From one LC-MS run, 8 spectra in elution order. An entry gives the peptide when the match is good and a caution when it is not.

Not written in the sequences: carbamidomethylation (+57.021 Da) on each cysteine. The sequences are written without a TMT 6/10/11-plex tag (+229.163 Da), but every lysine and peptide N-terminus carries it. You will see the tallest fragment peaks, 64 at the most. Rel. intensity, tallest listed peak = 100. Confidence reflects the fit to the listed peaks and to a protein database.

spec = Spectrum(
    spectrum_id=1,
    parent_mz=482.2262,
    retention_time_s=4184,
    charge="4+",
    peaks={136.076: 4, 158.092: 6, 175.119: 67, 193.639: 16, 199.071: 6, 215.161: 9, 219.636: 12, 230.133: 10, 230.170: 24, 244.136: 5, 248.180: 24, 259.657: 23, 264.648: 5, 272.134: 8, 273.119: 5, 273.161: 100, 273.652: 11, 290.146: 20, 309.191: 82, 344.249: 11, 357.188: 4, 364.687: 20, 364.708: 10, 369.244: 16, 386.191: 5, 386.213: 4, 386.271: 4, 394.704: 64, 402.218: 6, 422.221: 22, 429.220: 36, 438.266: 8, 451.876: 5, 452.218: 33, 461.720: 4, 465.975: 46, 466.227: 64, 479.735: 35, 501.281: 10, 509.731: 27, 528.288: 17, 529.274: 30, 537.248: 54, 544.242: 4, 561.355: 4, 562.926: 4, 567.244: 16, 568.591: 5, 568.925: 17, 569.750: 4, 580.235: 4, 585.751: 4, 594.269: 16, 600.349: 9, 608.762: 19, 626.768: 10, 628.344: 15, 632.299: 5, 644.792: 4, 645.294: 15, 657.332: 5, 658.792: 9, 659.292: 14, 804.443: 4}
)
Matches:
- RCVM(+15.99)DDDNEVRDR at M+1: 99%
Theoretical neutral mass: 1923.8730 Da
Ions assigned:
158.092,y1-NH3
175.119,y1
193.639,b1++
230.170,cleaved tag
264.648,b2-H2O++
272.134,y2-H2O
273.119,y2-NH3
273.161,y4++
273.652,b2++
290.146,y2
386.191,y6-NH3++
386.271,b1
394.704,y6++
429.220,y3-NH3
452.218,y7++
465.975,p-CH4SO++++
466.227,p-CH4SO++++ 13C
509.731,y8++
528.288,b2-H2O
529.274,b2-NH3
567.244,y9++
628.344,b3-NH3
657.332,y5-NH3

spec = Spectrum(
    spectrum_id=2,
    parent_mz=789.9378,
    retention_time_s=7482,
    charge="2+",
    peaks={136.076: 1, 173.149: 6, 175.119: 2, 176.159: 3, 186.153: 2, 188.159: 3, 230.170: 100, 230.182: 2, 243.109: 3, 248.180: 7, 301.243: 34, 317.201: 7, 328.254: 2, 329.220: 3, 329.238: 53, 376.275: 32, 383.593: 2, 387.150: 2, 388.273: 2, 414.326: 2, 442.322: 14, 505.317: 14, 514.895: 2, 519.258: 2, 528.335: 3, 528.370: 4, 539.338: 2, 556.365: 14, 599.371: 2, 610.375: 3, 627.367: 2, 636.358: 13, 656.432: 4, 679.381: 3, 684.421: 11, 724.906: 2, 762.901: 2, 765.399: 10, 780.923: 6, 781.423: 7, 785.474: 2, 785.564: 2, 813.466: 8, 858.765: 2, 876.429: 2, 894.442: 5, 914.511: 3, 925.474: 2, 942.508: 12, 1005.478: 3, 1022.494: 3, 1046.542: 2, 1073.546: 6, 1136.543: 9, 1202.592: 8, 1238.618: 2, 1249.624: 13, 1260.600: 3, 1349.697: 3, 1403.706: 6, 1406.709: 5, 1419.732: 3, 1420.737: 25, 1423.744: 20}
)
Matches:
- VLNQEEMEK at M+1: 99%
Theoretical neutral mass: 1576.8536 Da
Ions assigned:
230.170,cleaved tag
243.109,int NQ
301.243,a1
329.238,b1
376.275,y1
387.150,int QEE
414.326,a2
442.322,b2
505.317,y2
528.370,a3
539.338,b3-NH3
556.365,b3
636.358,y3
656.432,a4
684.421,b4
765.399,y4
780.923,p-NH3++
781.423,p-NH3++ 13C
785.474,a5
813.466,b5
876.429,y5-H2O
894.442,y5
914.511,a6
925.474,b6-NH3
942.508,b6
1005.478,y6-NH3
1022.494,y6
1073.546,b7
1136.543,y7
1202.592,b8
1249.624,y8

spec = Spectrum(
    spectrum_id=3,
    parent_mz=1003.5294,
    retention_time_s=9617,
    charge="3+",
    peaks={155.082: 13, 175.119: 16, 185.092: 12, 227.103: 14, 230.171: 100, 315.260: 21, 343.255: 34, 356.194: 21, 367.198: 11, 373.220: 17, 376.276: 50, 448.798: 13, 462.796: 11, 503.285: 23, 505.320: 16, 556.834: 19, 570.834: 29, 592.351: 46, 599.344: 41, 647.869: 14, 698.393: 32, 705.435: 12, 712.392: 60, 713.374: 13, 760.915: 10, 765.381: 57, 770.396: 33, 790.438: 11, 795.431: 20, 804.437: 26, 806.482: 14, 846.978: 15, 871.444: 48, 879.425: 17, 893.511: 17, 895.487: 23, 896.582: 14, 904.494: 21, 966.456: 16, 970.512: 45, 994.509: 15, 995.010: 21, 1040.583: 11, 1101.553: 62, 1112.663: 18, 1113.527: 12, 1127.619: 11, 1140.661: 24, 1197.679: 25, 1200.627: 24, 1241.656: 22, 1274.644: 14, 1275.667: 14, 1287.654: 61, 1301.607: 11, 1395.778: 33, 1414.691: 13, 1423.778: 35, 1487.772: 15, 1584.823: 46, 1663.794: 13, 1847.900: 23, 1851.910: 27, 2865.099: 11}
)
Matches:
- RLTGPGLSEGPEPSISVMVTGGPWPTR at M+1: 90%
Theoretical neutral mass: 3006.5800 Da
Ions assigned:
155.082,int GP
175.119,y1
185.092,int PS
227.103,int PE
230.171,cleaved tag
356.194,y3-NH3
373.220,y3
462.796,b7++
570.834,b9++
599.344,b10++
647.869,b11++
712.392,b12++
713.374,y6
760.915,b13++
770.396,y7
795.431,b14-H2O++
804.437,b14++
871.444,y8
895.487,b16-H2O++
904.494,b16++
970.512,y9
1101.553,y10
1112.663,a9
1140.661,b9
1197.679,b10
1200.627,y11
1287.654,y12
1395.778,a12
1423.778,b12
1487.772,y14
1584.823,y15

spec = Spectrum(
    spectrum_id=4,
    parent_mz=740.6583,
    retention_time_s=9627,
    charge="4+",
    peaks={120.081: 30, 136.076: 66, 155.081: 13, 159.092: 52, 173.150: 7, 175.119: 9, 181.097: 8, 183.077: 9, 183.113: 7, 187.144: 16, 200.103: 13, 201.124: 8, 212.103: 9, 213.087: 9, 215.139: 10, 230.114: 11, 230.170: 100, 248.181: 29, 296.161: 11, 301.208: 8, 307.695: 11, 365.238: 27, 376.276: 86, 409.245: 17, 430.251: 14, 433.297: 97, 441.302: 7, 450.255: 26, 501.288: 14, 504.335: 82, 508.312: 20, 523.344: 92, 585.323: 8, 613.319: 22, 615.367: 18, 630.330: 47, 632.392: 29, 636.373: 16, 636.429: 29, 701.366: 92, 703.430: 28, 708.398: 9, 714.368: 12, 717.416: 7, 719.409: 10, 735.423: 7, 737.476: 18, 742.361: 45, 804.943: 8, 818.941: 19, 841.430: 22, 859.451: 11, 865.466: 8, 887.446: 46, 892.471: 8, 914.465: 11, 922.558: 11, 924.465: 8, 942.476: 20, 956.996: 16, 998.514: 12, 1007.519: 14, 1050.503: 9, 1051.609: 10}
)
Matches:
- AEAEAWYQTKFETLQAQAGK at M+2: 99%
Theoretical neutral mass: 2956.5903 Da
Ions assigned:
120.081,imm(F)
136.076,imm(Y)
159.092,imm(W)
187.144,int TL-CO
200.103,int QA
212.103,int QT-H2O
215.139,int TL
230.114,int QT
230.170,cleaved tag
301.208,b1
376.276,y1
430.251,b2
433.297,y2
501.288,b3
504.335,y3
615.367,y4-NH3
630.330,b4
632.392,y4
701.366,b5
703.430,y5
735.423,int TKFE
818.941,b10++
859.451,a6
887.446,b6
892.471,b11++
956.996,b12++
998.514,b13-H2O++
1007.519,b13++
1050.503,b7

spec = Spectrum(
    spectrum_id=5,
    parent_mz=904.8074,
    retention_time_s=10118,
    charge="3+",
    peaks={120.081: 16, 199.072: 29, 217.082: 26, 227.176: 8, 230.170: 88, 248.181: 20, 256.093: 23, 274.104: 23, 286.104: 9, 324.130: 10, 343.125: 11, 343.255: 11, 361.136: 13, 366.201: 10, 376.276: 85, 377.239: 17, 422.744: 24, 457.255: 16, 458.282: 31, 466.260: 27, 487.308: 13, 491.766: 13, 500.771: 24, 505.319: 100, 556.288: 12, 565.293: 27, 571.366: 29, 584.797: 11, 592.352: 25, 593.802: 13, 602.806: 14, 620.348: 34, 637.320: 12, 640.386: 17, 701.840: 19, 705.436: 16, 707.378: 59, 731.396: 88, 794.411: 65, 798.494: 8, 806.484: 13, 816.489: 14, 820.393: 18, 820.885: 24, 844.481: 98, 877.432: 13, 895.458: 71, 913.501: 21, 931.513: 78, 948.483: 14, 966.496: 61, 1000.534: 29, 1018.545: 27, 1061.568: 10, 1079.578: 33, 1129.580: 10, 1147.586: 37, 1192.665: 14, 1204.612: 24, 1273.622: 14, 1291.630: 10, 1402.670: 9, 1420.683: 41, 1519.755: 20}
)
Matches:
- IDLCLSSEGSEVILATSSDEK at M+1: 99%
Theoretical neutral mass: 2710.3988 Da
Ions assigned:
199.072,int SE-H2O
217.082,int SE
227.176,int IL
230.170,cleaved tag
256.093,int SEG-H2O
274.104,int SEG
343.255,b1
361.136,int SSEG
376.276,y1
458.282,b2
487.308,y2-H2O
505.319,y2
571.366,b3
620.348,y3
707.378,y4
731.396,b4
794.411,y5
816.489,a5
844.481,b5
895.458,y6
913.501,b6-H2O
931.513,b6
948.483,y7-H2O
966.496,y7
1000.534,b7-H2O
1018.545,b7
1061.568,y8-H2O
1079.578,y8
1129.580,b8-H2O
1147.586,b8
1192.665,y9
1204.612,b9
1273.622,b10-H2O
1402.670,b11-H2O
1420.683,b11
1519.755,b12

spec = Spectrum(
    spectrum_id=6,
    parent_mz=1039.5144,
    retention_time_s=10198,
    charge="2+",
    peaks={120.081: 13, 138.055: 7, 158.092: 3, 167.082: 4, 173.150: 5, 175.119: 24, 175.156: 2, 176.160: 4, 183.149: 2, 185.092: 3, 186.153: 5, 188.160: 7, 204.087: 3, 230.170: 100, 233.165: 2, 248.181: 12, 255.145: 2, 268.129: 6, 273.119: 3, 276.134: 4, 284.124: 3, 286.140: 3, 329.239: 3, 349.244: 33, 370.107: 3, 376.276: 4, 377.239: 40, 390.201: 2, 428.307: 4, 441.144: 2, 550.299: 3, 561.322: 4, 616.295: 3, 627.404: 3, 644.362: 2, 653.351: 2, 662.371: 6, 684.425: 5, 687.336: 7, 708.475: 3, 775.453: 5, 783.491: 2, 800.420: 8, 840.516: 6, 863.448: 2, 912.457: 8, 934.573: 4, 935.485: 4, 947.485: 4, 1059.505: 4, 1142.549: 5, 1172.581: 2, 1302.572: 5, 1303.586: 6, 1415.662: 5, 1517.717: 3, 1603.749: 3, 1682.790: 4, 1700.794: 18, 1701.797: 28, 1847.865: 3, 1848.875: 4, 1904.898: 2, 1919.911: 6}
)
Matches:
- FPSTICTESFQFLDR at M+1: 99%
Theoretical neutral mass: 2076.0189 Da
Ions assigned:
120.081,imm(F)
158.092,y1-NH3
175.119,y1
230.170,cleaved tag
268.129,int PST-H2O
273.119,y2-NH3
286.140,int PST
349.244,a1
377.239,b1
550.299,y4
561.322,b3
644.362,b4-H2O
662.371,b4
775.453,b5
912.457,y7
935.485,b6
1142.549,y9
1302.572,y10
1415.662,y11
1603.749,y13
1682.790,y14-H2O
1700.794,y14
1701.797,y14 13C

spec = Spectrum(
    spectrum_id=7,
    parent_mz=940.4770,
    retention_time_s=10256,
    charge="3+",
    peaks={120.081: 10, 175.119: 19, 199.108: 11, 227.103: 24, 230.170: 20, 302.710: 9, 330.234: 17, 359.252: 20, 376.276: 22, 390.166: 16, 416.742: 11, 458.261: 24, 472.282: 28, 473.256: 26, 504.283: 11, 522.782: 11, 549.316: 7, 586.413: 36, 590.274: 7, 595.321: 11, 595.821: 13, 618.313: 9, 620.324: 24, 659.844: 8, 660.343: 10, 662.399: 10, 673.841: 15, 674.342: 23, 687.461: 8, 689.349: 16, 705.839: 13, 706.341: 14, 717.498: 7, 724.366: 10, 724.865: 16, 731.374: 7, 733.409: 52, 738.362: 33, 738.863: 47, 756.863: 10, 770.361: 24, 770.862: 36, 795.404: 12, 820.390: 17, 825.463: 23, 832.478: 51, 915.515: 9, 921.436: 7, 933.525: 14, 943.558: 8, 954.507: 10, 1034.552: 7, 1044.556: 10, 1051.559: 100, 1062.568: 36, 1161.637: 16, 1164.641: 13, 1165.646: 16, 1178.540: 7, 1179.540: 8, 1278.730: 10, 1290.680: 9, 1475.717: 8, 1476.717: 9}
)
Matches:
- RVFIM(+15.99)DN(+0.98)CEELIPEYLNFIR at M+2: 70%
- RVFIM(+15.99)DNCEELIPEYLNFIR at M+3: 20%
Either deamidation, or the instrument picked a heavier isotope.
Ions assigned, taking the likeliest candidate:
120.081,imm(F)
175.119,y1
230.170,cleaved tag
390.166,int PEY
504.283,b6++
549.316,y4
662.399,y5
825.463,y6
943.558,b6-CH4SO
954.507,y7
1051.559,y8
1164.641,y9
1165.646,y9 13C

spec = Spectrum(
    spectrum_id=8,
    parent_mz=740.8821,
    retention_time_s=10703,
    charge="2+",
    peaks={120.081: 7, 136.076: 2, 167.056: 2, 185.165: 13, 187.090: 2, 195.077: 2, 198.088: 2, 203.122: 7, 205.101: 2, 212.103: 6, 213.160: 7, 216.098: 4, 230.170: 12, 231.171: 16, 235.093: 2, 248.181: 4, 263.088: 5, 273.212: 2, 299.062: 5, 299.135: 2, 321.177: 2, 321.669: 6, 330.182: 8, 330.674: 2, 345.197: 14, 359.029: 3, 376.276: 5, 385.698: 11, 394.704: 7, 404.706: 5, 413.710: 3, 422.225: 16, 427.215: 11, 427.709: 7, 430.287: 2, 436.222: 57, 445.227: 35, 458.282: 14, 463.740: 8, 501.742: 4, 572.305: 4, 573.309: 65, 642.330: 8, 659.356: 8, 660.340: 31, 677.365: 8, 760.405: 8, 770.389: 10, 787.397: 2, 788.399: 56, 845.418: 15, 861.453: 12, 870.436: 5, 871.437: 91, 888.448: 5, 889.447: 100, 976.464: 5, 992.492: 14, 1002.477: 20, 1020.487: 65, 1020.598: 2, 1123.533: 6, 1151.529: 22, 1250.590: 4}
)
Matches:
- DLDSQTMMVLV: 99%
Theoretical neutral mass: 1479.7516 Da
Termini: one end was not made by the enzyme
Ions assigned:
198.088,int SQ-H2O
213.160,y2-H2O
216.098,int SQ
230.170,cleaved tag
231.171,y2
235.093,int MM-CO
263.088,int MM
345.197,b1
430.287,a2
458.282,b2
573.309,b3
642.330,b4-H2O
660.340,b4
760.405,a5
770.389,b5-H2O
788.399,b5
861.453,a6
871.437,b6-H2O
889.447,b6
992.492,a7
1002.477,b7-H2O
1020.487,b7
1123.533,a8
1151.529,b8
1250.590,b9

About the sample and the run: The biological source of the sample is Homo sapiens. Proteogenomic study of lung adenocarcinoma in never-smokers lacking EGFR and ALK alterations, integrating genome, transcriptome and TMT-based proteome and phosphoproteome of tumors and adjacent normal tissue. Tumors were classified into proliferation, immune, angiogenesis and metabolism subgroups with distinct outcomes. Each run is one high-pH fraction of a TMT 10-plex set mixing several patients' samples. Conditions of this sample: material: lung tissue; clinical group: never-smoker lung adenocarcinoma without EGFR or ALK alteration; extract: tryptic peptides, high-pH reversed-phase fraction, global proteome; fraction: 8. The protein sample was treated with trypsin for digestion. Spectra from Q Exactive, fragmentation method HCD.